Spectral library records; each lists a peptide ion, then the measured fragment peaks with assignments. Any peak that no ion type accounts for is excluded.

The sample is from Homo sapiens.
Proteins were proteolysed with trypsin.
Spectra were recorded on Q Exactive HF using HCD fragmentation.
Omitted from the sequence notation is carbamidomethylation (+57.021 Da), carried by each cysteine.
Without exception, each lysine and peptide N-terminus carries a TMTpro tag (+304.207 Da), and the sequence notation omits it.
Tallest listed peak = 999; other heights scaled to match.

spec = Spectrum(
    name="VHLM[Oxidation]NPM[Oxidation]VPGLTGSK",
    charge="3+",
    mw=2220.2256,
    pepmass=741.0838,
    mz_array=np.array([110.072, 155.082, 245.096, 268.165, 271.175, 305.214, 327.717, 344.164, 376.288, 401.235, 404.283, 451.320, 458.256, 458.758, 482.294, 506.783, 538.353, 541.343, 580.300, 595.374, 629.837, 630.336, 654.427, 696.422, 737.465, 801.463, 851.509, 866.528, 915.506, 945.575, 963.581]),
    intensity_array=np.array([178, 250, 389, 119, 105, 223, 110, 131, 95, 177, 244, 469, 489, 502, 208, 412, 207, 383, 350, 509, 63, 92, 267, 536, 98, 149, 192, 163, 197, 76, 999]),
    annotation=["imm H", "int(PG)", "int(PM[Oxidation])", "int(PGL)", "b2 2+", "intact tag", "b3 2+", "int(PM[Oxidation]V)", "a1", "b4 2+", "b1", "y1", "b5 2+", "b5 2+ 13C", "y7 2+", "b6 2+", "y2", "b2", "b7 2+", "y3", "b8 2+", "b8 2+ 13C", "b3", "y4", "b4-CH4SO", "b4", "b5-CH4SO", "y6", "b5", "y7-H2O", "y7"]
)
ID confidence: firm

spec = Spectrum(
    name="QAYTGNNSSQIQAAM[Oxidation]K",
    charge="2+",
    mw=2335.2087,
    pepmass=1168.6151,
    mz_array=np.array([305.214, 405.278, 433.273, 451.320, 476.316, 504.310, 534.357, 598.355, 605.395, 639.377, 667.374, 669.392, 676.431, 740.430, 768.421, 804.490, 825.442, 868.489, 917.577, 939.487, 981.572, 1053.529, 1132.665, 1136.616, 1140.559, 1227.591, 1338.633, 1355.651, 1468.737, 1469.739, 1504.796, 1596.794, 1597.794]),
    intensity_array=np.array([370, 254, 999, 645, 134, 700, 526, 246, 504, 207, 536, 260, 457, 281, 315, 324, 101, 160, 162, 218, 86, 167, 92, 123, 102, 89, 92, 221, 147, 156, 68, 96, 104]),
    annotation=["intact tag", "a1", "b1", "y1", "a2", "b2", "y2-CH4SO", "y2", "y3-CH4SO", "a3", "b3", "y3", "y4-CH4SO", "y4", "b4", "y5-CH4SO", "b5", "y5", "y6-CH4SO", "b6", "y6", "b7", "y8-CH4SO", "precursor-CH4SO 2+", "b8", "b9", "b10-NH3", "b10", "b11", "b11 13C", "y12-CH4SO", "b12", "b12 13C"]
)
ID confidence: firm